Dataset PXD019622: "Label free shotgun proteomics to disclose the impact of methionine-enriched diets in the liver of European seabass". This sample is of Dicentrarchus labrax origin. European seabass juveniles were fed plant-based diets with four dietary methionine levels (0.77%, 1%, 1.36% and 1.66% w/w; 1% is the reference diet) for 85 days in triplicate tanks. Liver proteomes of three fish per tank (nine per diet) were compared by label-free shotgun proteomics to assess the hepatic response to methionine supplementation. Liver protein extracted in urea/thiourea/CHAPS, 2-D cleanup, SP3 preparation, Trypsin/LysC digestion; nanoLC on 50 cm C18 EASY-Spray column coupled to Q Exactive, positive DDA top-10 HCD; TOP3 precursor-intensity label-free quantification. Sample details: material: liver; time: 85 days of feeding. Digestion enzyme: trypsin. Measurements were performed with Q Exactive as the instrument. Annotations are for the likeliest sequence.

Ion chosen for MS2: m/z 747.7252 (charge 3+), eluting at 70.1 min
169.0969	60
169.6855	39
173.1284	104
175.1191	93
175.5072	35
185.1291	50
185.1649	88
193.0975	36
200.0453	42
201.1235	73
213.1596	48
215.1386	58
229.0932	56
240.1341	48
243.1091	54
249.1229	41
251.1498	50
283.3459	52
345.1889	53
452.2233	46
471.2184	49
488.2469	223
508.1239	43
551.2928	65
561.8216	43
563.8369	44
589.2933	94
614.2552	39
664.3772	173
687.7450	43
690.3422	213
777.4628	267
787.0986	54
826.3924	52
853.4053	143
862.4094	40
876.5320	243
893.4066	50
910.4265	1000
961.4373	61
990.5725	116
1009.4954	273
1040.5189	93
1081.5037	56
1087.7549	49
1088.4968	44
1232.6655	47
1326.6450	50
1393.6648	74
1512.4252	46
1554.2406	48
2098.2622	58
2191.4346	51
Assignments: 175.1191 -> y1 +R, 488.2469 -> y4 +PSE, 589.2933 -> y5 +T, 690.3422 -> y6 +T, 853.4053 -> y7 +Y, 910.4265 -> y8 +G, 1009.4954 -> y9 +V, 551.2928 -> b6, 664.3772 -> b7 +L, 777.4628 -> b8 +I, 876.5320 -> b9 +V, 990.5725 -> b10 +N, 1232.6655 -> b12 +NQ, 471.2184 -> y4-NH3, 893.4066 -> y8-NH3, 173.1284 -> SI-CO internal, 185.1649 -> IV-CO internal, 201.1235 -> SI internal, 213.1596 -> IV internal, 229.0932 -> NN internal, 243.1091 -> NQ internal, 251.1498 -> IH internal
Best hit: VGGSIHLIVNNQVGYTTPSER, 0.99
Modified residues: none
Calculated monoisotopic mass: 2240.1549 Da
Share of listed intensity explained: 69%
Backbone bonds with an ion: 12 of 20
Neutral mass: 2240.154 Da
Order not shown by the fragments: V1-H6, N11-Q12, P18-E20